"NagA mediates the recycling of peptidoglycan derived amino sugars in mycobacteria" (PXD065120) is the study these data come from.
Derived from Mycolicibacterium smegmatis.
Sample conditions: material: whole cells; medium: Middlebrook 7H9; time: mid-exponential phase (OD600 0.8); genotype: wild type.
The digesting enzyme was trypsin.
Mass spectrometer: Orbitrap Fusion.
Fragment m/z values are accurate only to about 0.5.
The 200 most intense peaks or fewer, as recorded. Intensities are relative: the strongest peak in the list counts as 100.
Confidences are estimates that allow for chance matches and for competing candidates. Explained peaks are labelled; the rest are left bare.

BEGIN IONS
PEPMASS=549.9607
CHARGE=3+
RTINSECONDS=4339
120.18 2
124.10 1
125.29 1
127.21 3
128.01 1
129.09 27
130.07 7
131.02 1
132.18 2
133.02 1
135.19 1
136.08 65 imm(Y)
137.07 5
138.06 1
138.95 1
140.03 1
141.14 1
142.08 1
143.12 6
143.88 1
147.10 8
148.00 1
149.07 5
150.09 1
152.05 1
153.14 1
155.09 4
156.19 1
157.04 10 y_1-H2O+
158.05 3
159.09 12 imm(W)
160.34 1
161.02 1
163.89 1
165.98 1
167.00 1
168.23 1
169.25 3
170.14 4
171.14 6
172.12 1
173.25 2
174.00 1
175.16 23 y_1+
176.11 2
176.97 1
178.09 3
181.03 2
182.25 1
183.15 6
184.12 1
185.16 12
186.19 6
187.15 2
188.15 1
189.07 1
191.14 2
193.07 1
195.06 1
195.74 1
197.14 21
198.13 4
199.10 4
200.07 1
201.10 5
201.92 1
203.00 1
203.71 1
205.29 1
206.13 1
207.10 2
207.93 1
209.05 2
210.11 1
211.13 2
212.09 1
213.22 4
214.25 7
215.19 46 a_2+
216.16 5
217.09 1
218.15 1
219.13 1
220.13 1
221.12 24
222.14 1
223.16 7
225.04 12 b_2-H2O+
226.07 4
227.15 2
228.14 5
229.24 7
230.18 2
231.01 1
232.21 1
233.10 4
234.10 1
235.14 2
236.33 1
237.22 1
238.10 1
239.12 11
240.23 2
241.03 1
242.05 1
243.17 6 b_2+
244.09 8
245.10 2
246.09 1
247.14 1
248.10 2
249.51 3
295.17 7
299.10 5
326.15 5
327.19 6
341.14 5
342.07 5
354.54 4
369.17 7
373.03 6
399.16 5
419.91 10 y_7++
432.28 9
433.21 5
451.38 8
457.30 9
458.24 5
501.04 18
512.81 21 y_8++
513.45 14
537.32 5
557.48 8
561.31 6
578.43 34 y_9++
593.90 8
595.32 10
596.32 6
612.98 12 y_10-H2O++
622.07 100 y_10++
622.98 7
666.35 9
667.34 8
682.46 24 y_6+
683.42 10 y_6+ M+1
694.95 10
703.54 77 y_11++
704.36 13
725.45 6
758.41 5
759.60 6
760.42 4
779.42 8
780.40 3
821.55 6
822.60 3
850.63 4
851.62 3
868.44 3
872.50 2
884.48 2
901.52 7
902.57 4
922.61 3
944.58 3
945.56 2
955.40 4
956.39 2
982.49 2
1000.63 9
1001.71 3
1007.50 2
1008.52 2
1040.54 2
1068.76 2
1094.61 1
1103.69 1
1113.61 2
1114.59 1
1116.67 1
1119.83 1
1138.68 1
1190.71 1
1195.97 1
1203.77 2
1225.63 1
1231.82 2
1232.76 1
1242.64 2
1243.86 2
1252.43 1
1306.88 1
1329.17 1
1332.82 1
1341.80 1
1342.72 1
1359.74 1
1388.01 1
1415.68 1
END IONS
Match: EIYSMWRPSPLIR, confident
Molecular formula: C76H118N20O19S
Matched intensity: 42%
Cleavages seen: 7 of 12
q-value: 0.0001
Protein match: tryptophan synthase (MSMEI_3224, I7G1M3)
Location: 76-88
Measured neutral mass: 1646.860 Da